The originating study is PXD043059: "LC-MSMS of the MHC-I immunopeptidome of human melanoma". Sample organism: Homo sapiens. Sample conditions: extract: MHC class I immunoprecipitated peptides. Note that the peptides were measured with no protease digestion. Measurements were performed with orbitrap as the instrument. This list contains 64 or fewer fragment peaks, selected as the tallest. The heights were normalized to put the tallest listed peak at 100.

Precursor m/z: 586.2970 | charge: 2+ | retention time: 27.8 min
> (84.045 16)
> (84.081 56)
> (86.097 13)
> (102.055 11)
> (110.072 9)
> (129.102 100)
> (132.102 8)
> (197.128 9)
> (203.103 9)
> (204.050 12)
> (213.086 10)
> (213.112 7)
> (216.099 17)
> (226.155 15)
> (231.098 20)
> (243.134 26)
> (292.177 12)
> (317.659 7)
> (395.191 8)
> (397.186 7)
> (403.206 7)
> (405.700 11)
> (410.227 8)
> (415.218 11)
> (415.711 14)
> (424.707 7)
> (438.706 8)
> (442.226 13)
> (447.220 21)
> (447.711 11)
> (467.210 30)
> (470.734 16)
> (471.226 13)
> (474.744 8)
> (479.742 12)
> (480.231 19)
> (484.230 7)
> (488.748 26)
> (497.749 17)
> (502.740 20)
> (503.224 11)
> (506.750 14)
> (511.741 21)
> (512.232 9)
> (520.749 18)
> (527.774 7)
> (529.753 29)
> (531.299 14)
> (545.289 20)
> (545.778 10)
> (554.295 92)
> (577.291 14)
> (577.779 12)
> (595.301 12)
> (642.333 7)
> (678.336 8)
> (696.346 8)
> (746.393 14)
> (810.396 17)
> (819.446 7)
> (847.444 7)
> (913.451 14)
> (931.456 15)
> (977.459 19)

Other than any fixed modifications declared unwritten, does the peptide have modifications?
Yes. Modification(s): oxidation on M3.

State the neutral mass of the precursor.
The m/z less the proton mass (1.00728), all multiplied by 2, is 1170.579 Da.

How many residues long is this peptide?
Residue count: 9.

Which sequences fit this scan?
1) RYM(+15.99)KTNTEL (prob. 95%)

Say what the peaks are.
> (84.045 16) imm. E-H2O
> (84.081 56) imm. K-NH3
> (86.097 13) imm. L/I
> (102.055 11) imm. E
> (110.072 9) unassigned
> (129.102 100) unassigned
> (132.102 8) y1
> (197.128 9) unassigned
> (203.103 9) unassigned
> (204.050 12) unassigned
> (213.086 10) unassigned
> (213.112 7) unassigned
> (216.099 17) unassigned
> (226.155 15) unassigned
> (231.098 20) unassigned
> (243.134 26) y2-H2O
> (292.177 12) a2
> (317.659 7) unassigned
> (395.191 8) unassigned
> (397.186 7) b6-NH3++
> (403.206 7) unassigned
> (405.700 11) b6++
> (410.227 8) unassigned
> (415.218 11) unassigned
> (415.711 14) unassigned
> (424.707 7) unassigned
> (438.706 8) unassigned
> (442.226 13) unassigned
> (447.220 21) b7-H2O++
> (447.711 11) b7-NH3++
> (467.210 30) b3
> (470.734 16) unassigned
> (471.226 13) unassigned
> (474.744 8) unassigned
> (479.742 12) unassigned
> (480.231 19) unassigned
> (484.230 7) unassigned
> (488.748 26) unassigned
> (497.749 17) unassigned
> (502.740 20) unassigned
> (503.224 11) unassigned
> (506.750 14) unassigned
> (511.741 21) b8-H2O++
> (512.232 9) b8-NH3++
> (520.749 18) b8++
> (527.774 7) unassigned
> (529.753 29) unassigned
> (531.299 14) unassigned
> (545.289 20) unassigned
> (545.778 10) unassigned
> (554.295 92) precursor-CH4SO++
> (577.291 14) y5
> (577.779 12) precursor-NH3++
> (595.301 12) b4
> (642.333 7) unassigned
> (678.336 8) b5-H2O
> (696.346 8) b5
> (746.393 14) b6-CH4SO
> (810.396 17) b6
> (819.446 7) unassigned
> (847.444 7) b7-CH4SO
> (913.451 14) unassigned
> (931.456 15) unassigned
> (977.459 19) unassigned